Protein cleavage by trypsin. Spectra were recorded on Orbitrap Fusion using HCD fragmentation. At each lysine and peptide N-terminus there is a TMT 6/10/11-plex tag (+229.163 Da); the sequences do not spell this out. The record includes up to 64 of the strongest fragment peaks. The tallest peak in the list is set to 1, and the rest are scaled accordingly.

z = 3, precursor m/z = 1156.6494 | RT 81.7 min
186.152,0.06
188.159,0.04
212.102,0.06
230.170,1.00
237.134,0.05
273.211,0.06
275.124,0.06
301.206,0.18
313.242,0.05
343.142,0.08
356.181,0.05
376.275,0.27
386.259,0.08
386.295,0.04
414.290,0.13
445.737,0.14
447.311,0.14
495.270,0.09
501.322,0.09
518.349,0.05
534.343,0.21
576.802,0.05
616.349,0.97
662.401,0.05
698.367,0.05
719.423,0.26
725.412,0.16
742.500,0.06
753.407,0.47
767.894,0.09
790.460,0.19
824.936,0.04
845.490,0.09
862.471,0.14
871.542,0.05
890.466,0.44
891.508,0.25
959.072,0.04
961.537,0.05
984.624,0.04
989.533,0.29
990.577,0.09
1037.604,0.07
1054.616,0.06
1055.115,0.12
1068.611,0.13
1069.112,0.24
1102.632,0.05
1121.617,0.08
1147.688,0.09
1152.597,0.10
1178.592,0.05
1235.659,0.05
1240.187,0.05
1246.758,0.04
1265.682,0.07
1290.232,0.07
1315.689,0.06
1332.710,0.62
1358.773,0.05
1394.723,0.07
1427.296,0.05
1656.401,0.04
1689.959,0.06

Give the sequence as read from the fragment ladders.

Neutral mass 3466.926 Da (precursor m/z 1156.6494, 3+).

y-ion ladder, read starting at the C-terminus, from H2O plus a proton (19.018):
y1 376.275: +357.257 = K(+229.16)
y2 447.311: +71.036 = A
y3 534.343: +87.032 = S
y4 662.401: +128.058 = Q
y5 719.423: +57.022 = G
y6 790.460: +71.037 = A
y7 891.508: +101.048 = T
y8 990.577: +99.069 = V
y9 1121.617: +131.040 = M
y10 1235.659: +114.042 = N
y11 1332.710: +97.051 = P
y12 1689.959: +357.249 = K(+229.16)
Spacing between the final y ion and MH+: 1777.97 = a stretch of undetermined residues

For the b series, read from the N-terminus and start from a proton (1.007):
b1 301.206: +300.199 = A with the terminal +229.16
b2 414.290: +113.084 = L/I
b3 501.322: +87.032 = S
b4 616.349: +115.027 = D
b5 753.407: +137.058 = H
b6 890.466: +137.059 = H
b7 989.533: +99.067 = V
b8 1152.597: +163.064 = Y
b9 1265.682: +113.085 = L/I
b10 1394.723: +129.041 = E

b 1394.723 plus y 1689.959 differs from the neutral mass plus two protons by 384.26 = a stretch of undetermined residues

So far the sequence reads ALSDHHVYLE<gap 384.26>KPNMVTAGQSAK, with masses in place of the unread parts. Any L could be I.

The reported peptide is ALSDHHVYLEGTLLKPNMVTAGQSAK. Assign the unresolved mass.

384.26 = GTLL (calculated 384.237)
Its calculated mass is 3466.921 Da, and the precursor gives 3466.926.

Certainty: secure
Peak labels: internal-PN = 212.10, whole tag = 230.17, internal-HV = 237.13, a(1) = 273.21, internal-HH = 275.12, b(1) = 301.21, internal-PNM = 343.14, y(1) = 376.28, a(2) = 386.30, b(2) = 414.29, b(6)^2 = 445.74, y(2) = 447.31, b(7)^2 = 495.27, b(3) = 501.32, y(3) = 534.34, b(8)^2 = 576.80, b(4) = 616.35, y(4) = 662.40, y(5) = 719.42, a(5) = 725.41, b(5) = 753.41, b(12)-18^2 = 767.89, y(6) = 790.46, y(12)^2 = 845.49, a(6) = 862.47, b(6) = 890.47, y(7) = 891.51, a(7) = 961.54, b(7) = 989.53, y(8) = 990.58, y(16)^2 = 1037.60, b(15)^2 = 1068.61, b(15)^2 isotope = 1069.11, y(9) = 1121.62, b(8) = 1152.60, y(10) = 1235.66, b(9) = 1265.68, y(11)-17 = 1315.69, y(11) = 1332.71, b(10) = 1394.72, y(12) = 1689.96